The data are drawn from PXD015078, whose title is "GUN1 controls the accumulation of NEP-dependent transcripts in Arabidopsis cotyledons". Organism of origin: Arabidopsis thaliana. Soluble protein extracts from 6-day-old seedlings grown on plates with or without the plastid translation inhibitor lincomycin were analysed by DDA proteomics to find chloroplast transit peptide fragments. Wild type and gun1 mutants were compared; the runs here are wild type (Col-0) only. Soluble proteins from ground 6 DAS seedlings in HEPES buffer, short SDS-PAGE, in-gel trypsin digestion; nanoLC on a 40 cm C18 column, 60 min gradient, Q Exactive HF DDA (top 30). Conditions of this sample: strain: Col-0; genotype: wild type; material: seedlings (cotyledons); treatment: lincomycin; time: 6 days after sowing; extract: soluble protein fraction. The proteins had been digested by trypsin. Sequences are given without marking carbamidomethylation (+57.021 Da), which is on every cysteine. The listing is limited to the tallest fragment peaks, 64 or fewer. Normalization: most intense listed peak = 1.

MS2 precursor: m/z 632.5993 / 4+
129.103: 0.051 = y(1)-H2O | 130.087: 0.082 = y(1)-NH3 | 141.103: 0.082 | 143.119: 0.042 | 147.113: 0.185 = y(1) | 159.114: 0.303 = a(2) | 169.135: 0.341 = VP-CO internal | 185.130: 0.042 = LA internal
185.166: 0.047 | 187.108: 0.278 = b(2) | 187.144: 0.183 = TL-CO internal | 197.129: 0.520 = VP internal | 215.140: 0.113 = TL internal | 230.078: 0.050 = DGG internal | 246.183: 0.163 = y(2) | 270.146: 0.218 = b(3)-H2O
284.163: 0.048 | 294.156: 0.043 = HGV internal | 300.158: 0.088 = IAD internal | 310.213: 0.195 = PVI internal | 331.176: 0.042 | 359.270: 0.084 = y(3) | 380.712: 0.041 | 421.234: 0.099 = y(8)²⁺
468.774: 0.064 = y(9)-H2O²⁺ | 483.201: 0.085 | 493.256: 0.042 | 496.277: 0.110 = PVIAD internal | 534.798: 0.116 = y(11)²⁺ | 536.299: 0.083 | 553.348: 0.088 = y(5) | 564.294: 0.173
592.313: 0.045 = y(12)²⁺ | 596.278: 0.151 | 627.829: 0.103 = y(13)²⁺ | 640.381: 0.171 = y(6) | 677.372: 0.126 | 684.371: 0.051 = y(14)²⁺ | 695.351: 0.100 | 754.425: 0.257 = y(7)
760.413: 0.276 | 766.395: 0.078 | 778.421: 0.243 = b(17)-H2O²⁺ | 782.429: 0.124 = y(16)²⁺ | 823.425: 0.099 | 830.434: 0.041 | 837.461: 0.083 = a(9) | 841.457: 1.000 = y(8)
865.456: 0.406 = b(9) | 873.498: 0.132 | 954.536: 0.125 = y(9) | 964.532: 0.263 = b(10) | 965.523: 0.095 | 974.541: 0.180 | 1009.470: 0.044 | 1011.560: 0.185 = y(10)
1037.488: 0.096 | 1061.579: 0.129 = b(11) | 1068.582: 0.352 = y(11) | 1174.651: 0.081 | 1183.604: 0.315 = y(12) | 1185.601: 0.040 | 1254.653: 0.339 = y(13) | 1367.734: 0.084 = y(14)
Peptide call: VSTLAAQHGVPVIADGGISNSGHIVK, probability 99%
Calculated mass: 2526.3554 Da
Share of listed intensity explained: 78%
Bond coverage: 17 of 25
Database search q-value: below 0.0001
Stretches of unproven order: V1-S2, T3-G9, G22-H23